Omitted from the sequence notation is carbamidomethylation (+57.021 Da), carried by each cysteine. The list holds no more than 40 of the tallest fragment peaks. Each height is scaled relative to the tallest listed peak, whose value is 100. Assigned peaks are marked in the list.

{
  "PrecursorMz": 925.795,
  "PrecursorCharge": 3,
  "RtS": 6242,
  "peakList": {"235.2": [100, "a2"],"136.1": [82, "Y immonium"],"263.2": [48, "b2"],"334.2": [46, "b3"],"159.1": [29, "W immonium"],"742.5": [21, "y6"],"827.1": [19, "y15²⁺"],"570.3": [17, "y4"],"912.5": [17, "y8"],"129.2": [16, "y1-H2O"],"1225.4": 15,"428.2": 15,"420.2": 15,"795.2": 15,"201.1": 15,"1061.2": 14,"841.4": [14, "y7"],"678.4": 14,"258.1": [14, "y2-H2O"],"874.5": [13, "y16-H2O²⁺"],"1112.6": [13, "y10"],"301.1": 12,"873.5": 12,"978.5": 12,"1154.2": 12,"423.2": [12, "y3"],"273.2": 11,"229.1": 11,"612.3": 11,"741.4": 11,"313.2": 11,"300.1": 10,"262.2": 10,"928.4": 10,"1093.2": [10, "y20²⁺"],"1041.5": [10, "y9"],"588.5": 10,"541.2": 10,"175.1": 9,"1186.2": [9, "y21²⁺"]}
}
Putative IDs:
1. YVAAWNSAFLPSKDLAEAVTAM(+15.99)FEK (confidence 99%)
Calculated mass: 2774.3626 Da; Explained intensity: 65%; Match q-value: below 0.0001; Protein match: Delta3,5-delta2,4-dienoyl-CoA isomerase (MSMEG_6353, A0R5Y0)

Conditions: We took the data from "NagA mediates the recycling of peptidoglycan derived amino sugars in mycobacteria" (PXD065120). Species sampled: Mycolicibacterium smegmatis. The sample: material: whole cells; medium: Middlebrook 7H9; time: mid-exponential phase (OD600 0.8); genotype: wild type. Protease: trypsin. Instrument for these spectra: Orbitrap Fusion. Fragments were measured at unit resolution, so match them within 0.5 m/z.